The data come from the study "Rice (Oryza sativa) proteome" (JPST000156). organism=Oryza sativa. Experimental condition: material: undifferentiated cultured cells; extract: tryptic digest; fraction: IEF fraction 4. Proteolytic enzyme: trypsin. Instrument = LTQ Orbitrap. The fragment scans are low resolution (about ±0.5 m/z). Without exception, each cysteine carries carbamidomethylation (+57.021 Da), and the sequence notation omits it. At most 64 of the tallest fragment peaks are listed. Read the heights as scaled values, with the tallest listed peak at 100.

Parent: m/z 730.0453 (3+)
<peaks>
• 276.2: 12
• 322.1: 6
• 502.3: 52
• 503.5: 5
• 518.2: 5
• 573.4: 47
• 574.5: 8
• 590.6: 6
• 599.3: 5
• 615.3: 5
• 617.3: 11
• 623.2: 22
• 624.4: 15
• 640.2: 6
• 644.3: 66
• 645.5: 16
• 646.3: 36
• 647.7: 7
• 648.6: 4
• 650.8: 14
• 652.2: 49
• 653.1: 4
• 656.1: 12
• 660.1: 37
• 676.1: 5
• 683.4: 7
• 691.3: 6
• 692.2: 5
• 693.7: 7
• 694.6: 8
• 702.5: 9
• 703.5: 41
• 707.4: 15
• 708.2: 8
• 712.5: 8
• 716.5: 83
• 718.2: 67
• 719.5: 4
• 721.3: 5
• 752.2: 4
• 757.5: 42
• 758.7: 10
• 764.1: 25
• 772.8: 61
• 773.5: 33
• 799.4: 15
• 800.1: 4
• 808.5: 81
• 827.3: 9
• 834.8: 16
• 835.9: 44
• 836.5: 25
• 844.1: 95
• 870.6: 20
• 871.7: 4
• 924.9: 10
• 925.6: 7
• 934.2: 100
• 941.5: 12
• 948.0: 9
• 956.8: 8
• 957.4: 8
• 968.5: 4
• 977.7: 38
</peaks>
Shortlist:
#1 YASPVPAHADHTAILAAPETR	very strong
Calculated mass: 2187.1073 Da
Error: +3.1 ppm
Backbone bonds with an ion: 14 of 20
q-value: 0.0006
Annotated peaks: 276.2 is y2 | 502.3 is y4 | 573.4 is y5 | 644.3 is y6 | 757.5 is y7 | 870.6 is y8 | 941.5 is y9 | 590.6 is y11++ | 683.4 is y13++ | 752.2 is y14++ | 835.9 is y16++ | 934.2 is y18++ | 623.2 is y18+++ | 977.7 is y19++ | 652.2 is y19+++ | 322.1 is b3 | 518.2 is b5 | 615.3 is b6 | 660.1 is b13++ | 716.5 is b14++ | 772.8 is b15++ | 808.5 is b16++ | 844.1 is b17++ | 650.8 is b13-H2O++ | 707.4 is b14-H2O++ | 764.1 is b15-H2O++ | 799.4 is b16-H2O++ | 948.0 is b19-H2O++ | 574.5 is y5 13C | 645.5 is y6 13C | 871.7 is y8 13C